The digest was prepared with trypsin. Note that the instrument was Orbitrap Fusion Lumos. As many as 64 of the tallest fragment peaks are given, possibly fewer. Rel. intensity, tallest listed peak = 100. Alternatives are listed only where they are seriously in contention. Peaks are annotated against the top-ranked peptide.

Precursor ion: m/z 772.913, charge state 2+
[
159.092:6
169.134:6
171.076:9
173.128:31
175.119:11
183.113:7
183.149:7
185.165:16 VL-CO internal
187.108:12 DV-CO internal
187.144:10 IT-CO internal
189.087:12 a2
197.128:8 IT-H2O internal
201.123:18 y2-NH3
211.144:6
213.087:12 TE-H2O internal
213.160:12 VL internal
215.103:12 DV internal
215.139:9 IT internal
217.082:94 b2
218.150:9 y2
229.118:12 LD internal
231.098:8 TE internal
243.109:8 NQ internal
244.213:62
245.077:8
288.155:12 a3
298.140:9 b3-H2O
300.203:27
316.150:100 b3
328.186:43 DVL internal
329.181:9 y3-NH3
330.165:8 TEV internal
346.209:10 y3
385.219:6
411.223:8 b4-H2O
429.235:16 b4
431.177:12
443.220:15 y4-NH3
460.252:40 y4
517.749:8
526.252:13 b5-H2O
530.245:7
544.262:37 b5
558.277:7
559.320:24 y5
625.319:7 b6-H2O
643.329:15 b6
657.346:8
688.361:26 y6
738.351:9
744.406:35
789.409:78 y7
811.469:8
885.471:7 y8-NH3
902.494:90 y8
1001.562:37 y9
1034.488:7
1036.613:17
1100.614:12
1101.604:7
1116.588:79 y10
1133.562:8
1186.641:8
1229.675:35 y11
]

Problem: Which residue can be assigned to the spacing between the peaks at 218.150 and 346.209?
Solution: The step is 128.059; glutamine (Q) has residue mass 128.059 and matches it.

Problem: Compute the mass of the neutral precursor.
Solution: Take the m/z, subtract 1.00728, multiply what remains by 2, and you get 1543.811 Da.

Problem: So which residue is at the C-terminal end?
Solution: Lysine (K).

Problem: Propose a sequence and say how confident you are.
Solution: TDVLDVITEVNQAK (prob. 0.99)

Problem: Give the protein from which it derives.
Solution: SAC3/GANP/THP3 conserved domain-containing protein (EHI_143080, C4MAJ1), residues 26 to 39.